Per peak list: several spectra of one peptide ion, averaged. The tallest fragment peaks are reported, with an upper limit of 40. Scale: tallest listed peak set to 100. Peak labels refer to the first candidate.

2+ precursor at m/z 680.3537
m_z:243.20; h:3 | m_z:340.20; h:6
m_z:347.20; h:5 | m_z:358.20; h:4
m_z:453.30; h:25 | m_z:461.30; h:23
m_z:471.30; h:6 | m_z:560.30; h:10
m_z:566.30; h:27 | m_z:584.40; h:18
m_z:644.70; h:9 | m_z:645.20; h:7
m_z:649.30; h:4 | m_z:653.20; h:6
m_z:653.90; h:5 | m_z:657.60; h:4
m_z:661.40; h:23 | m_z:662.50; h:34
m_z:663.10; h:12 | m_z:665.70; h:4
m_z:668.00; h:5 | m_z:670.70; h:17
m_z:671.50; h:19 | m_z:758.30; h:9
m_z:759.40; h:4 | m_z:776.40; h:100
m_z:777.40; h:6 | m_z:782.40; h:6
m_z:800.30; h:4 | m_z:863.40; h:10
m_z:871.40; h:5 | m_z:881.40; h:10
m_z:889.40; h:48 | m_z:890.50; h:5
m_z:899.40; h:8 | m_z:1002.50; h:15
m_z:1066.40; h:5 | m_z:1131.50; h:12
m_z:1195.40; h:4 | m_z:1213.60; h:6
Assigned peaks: 340.20: b(3)-H2O; 347.20: y(3); 358.20: b(3); 453.30: b(4)-H2O; 461.30: y(4); 471.30: b(4); 560.30: y(5); 566.30: b(5)-H2O or y(10)++; 584.40: b(5); 661.40: y(6); 671.50: prec-H2O++; 758.30: y(7)-H2O; 776.40: y(7); 777.40: y(7) isotope; 782.40: b(7)-H2O; 800.30: b(7); 881.40: b(8)-H2O; 889.40: y(8); 890.50: y(8) isotope; 899.40: b(8); 1002.50: y(9); 1066.40: b(10)-H2O; 1131.50: y(10); 1195.40: b(11)-H2O
Proposed peptide: EVELLDTVNAEK, confident
PTMs: none
Chemical formula: C58H98N14O23
Calculated mass: 1358.6929 Da
Backbone bonds with an ion: 8 of 11
Taxon: Schizosaccharomyces pombe
Residues whose order the peaks leave open: E1-V2, A10-K12

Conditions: The origin of the sample is Schizosaccharomyces pombe. Fragmentation type: CID. Expect fragment mass errors of up to 0.5 m/z.